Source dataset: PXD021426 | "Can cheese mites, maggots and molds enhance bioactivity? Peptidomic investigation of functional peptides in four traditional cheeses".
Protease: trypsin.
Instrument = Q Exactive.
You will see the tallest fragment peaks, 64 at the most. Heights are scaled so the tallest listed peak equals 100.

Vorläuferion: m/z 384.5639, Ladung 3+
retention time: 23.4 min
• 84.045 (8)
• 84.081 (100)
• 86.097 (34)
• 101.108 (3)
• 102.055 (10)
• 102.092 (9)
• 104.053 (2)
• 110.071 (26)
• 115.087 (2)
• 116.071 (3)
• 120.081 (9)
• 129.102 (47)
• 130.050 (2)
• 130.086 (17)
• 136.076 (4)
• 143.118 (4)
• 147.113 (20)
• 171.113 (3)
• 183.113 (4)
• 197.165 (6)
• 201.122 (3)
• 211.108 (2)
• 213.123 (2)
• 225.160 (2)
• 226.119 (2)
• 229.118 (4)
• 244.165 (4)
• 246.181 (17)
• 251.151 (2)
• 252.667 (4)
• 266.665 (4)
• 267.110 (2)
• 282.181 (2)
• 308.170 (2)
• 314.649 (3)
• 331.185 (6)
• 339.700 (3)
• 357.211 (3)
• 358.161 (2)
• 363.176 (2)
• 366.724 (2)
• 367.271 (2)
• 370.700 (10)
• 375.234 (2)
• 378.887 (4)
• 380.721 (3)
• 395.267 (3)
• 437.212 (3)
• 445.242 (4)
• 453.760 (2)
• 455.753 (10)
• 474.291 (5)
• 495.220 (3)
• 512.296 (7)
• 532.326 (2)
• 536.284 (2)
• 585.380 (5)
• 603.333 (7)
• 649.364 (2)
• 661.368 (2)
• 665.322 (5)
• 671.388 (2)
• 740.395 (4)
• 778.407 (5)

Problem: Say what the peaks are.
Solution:
mz,ion
84.045,Imm-E-H2O
84.081,Imm-K-NH3
86.097,Imm-L/I
101.108,a1
102.055,Imm-E
110.071,Imm-H
129.102,y1-H2O
130.086,y1-NH3
143.118,internal IG-CO
147.113,y1
171.113,internal IG
201.122,internal EV-CO
211.108,internal EV-H2O
225.160,b2-NH3
229.118,internal EV
246.181,y2
251.151,internal LH
266.665,b5-NH3(2+)
267.110,internal HE
282.181,b3-NH3
308.170,internal GLH
331.185,b6-NH3(2+)
339.700,b6(2+)
357.211,y3-H2O
358.161,internal EVE
370.700,y6(2+)
378.887,parent-NH3(3+)
380.721,b7-NH3(2+)
395.267,b4-NH3
437.212,internal GLHE
445.242,b8-NH3(2+)
453.760,b8(2+)
455.753,y8(2+)
474.291,y4
495.220,internal HEVE
512.296,y9(2+)
532.326,b5-NH3
603.333,y5
661.368,b6-NH3
740.395,y6

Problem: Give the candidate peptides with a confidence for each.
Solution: {"KIGLHEVEVK": "confident"}

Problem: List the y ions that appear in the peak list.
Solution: y1, y2, y4, y5, y6, y8 and y9.

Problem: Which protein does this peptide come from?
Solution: Complement C3 (C3, Q2UVX4, Bos taurus), residues 903 to 912.